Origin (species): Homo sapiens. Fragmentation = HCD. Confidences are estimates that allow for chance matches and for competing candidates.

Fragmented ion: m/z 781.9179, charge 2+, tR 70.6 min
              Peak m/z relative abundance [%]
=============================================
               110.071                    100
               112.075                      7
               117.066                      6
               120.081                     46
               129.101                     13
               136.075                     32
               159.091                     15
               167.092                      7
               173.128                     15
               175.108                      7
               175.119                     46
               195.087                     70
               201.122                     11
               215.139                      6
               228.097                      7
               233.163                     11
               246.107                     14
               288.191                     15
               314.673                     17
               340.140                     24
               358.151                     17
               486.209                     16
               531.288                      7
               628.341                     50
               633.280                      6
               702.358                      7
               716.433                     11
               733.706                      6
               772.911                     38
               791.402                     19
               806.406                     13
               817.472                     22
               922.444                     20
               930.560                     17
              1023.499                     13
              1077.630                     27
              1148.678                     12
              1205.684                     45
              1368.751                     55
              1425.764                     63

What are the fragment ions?
110.071,imm(H)
120.081,imm(F)
136.075,imm(Y)
167.092,a2
173.128,LS-CO internal
175.119,y1
195.087,b2
201.122,LS internal
215.139,LT internal
340.140,b3-H2O
358.151,b3
486.209,b5
628.341,b12-H2O++
633.280,b6
716.433,y6
772.911,prec-H2O++
817.472,y7
930.560,y8
1077.630,y9
1205.684,y11
1368.751,y12
1425.764,y13

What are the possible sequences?
HGYGAFLTLSILDR
ID confidence: almost certain, 99%
Close rivals: none

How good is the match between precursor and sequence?
The expected m/z is 781.9199, making the error -2.6 ppm.

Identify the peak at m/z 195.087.
The m/z 195.087 peak is b2, meaning the first 2 residues (HG), charge 1+.

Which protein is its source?
Proteasome subunit beta type-2 (PSMB2, P49721), residues 132 to 145.

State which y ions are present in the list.
y1, y6, y7, y8, y9, y11, y12 and y13.